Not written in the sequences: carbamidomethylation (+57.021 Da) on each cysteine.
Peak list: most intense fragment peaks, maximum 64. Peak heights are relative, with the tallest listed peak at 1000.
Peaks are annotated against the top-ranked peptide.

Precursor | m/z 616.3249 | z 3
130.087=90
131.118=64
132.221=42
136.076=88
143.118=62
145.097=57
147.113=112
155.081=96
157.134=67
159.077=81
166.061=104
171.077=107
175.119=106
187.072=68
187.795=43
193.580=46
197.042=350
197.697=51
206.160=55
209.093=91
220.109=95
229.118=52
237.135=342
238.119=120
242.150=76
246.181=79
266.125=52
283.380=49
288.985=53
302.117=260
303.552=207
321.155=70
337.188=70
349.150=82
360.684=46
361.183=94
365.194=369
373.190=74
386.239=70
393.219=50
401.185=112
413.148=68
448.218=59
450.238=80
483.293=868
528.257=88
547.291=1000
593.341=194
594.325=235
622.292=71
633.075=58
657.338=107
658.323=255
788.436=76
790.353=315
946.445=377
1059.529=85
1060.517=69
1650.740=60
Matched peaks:
147.113  y1+ +K
246.181  y2+ +V
393.219  y3+ +M[+15.9949]
450.238  y4+ +G
547.291  y5+ +P
788.436  y7+ +IQ
237.135  b2+ +VH
365.194  b3+ +Q
528.257  b4+ +Y
790.353  b6+ +FN[+0.9840]
946.445  b8+ +VG
1059.529  b9+ +L
130.087  y1-NH3+
386.239  y4-CH4SO+
483.293  y5-CH4SO+
658.323  y6-NH3+
155.081  internal PG
242.150  internal IQ
266.125  internal HQ
302.117  internal PGM[+15.9949]
401.185  internal PGM[+15.9949]V
136.076  Imm-Y
Interpretation: VHQYFN[+0.9840]VGLIQPGM[+15.9949]VK
ID confidence: 85%
Other possibilities: VHQYFN[+0.9840]VGLIQP[+15.9949]GMVK 10%
The site of the modification is ambiguous.
Modifications: deamidation on N6 and oxidation on M14; Elemental formula: C85H131N21O23S; Backbone bonds with an ion: 11 of 15; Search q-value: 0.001; Precursor neutral mass: 1845.953 Da; Residues whose order the peaks leave open: V1-H2, F5-N6, V7-G8, I10-Q11

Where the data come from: Sample origin: Equus caballus. Conditions of this sample: material: dentin. Enzymatic digestion was performed using trypsin. Instrument of acquisition: Q Exactive HF.